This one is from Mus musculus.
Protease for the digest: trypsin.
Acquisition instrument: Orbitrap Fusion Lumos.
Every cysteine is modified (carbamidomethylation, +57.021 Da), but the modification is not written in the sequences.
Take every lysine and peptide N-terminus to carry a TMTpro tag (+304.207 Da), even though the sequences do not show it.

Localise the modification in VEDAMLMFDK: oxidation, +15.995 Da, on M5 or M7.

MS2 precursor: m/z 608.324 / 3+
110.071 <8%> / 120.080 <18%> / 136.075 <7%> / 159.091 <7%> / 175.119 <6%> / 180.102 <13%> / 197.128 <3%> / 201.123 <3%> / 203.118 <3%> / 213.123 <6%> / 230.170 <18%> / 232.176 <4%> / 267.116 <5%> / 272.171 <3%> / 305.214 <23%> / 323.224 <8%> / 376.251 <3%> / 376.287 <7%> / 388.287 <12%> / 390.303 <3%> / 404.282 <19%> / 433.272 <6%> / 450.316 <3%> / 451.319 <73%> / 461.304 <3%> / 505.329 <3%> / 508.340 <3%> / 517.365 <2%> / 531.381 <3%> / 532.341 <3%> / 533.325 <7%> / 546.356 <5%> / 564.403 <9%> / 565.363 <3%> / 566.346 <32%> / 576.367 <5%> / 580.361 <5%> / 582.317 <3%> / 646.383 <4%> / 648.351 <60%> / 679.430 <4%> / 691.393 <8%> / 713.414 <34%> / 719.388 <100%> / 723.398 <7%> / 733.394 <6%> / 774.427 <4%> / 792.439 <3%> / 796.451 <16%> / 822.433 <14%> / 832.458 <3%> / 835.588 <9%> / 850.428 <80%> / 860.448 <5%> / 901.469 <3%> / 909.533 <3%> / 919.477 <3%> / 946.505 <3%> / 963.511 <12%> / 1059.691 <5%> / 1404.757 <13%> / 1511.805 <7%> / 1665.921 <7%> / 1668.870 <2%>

site: M7 | peptide: VEDAMLM[+15.9949]FDK. Ion evidence (b5 at 850.428, y4 at 860.448 and b6 at 963.511) fits M7, not M5.

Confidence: 0.99
Fragment matches: 451.32 is y1, 566.35 is y2, 713.41 is y3, 860.45 is y4, 404.28 is b1, 533.33 is b2, 648.35 is b3, 719.39 is b4, 850.43 is b5, 963.51 is b6, 796.45 is y4-CH4SO, 909.53 is y5-CH4SO, 376.29 is a1, 505.33 is a2, 691.39 is a4, 822.43 is a5, 120.08 is immonium F, 305.21 is whole tag